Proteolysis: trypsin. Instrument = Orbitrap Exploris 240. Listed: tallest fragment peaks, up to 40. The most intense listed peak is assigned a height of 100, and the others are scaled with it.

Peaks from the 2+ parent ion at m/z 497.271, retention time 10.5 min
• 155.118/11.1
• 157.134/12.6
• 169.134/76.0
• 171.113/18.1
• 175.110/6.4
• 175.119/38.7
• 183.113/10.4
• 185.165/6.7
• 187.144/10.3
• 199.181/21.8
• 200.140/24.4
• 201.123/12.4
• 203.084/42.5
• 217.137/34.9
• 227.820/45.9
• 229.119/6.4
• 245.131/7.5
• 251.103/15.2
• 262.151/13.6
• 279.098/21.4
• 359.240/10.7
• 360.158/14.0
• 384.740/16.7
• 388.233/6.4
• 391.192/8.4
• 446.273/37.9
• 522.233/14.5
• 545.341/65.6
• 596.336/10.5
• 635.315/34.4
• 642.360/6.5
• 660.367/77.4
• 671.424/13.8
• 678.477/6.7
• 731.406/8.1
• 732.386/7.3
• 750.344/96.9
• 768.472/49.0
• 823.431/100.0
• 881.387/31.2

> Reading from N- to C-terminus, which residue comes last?
Arginine, i.e. R.

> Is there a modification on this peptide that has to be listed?
None to report.

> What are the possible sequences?
GIYDVSALR (0.99)

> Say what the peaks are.
- b2, 171.113
- y1, 175.119
- y3, 359.240
- y4, 446.273
- y5, 545.341
- y6-18, 642.360
- y6, 660.367
- y7, 823.431

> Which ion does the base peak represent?
mz=823.431; ion=y7; description=the last 7 residues (YDVSALR), charge 1+

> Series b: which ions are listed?
b2.

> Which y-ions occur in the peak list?
y1, y3, y4, y5, y6 and y7.

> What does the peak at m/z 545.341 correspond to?
The peak at m/z 545.341 is assigned to y5, which represents the last 5 residues (VSALR), charge 1+.